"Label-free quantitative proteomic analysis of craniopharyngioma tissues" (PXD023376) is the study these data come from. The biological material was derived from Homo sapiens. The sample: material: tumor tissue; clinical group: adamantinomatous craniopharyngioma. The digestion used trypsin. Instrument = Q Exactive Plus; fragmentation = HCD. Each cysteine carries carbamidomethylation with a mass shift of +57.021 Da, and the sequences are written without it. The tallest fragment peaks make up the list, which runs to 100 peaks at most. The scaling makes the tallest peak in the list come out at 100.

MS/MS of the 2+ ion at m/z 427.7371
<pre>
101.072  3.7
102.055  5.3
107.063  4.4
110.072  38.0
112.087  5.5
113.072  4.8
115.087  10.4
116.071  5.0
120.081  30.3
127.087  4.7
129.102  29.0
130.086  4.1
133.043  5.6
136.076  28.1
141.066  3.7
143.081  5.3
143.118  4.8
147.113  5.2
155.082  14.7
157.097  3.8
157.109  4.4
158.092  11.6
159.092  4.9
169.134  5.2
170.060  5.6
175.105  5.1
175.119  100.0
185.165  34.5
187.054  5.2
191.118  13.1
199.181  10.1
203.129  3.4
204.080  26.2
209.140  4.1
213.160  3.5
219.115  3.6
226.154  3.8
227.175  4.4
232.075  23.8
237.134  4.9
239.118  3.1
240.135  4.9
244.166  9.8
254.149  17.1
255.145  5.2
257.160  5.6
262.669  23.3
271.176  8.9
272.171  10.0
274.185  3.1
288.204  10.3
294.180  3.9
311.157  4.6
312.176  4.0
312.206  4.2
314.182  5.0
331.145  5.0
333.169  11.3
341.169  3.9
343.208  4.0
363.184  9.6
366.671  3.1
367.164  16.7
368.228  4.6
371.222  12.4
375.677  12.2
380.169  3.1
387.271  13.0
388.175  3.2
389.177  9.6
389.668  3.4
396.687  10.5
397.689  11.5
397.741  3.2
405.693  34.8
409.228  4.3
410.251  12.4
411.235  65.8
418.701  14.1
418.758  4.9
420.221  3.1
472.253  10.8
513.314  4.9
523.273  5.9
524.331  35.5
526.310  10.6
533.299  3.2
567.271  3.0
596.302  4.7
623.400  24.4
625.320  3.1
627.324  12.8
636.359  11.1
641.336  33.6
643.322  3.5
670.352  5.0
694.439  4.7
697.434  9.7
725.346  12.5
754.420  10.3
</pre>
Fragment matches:
175.119	y1 +R
288.204	y2 +I
387.271	y3 +V
524.331	y4 +H
262.669	y4++
623.400	y5 +V
312.206	y5++
694.439	y6 +A
232.075	b2 +CA
331.145	b3 +V
567.271	b5 +HV
157.109	y1-H2O
158.092	y1-NH3
271.176	y2-NH3
133.043	a1
204.080	a2
110.072	imm. H
112.087	imm. R-NH3
Proposed peptide: CAVHVIR, secure, 99%
Mods: only the fixed ones
Chemical formula: C36H63N13O9S
Theoretical neutral mass: 853.4592 Da
Error: +0.5 ppm
Protein match: AP-1 complex subunit gamma-1 (AP1G1, O43747)
Measured neutral mass: 853.460 Da
Cleavage: one end was not made by the enzyme
Stretches of unproven order: none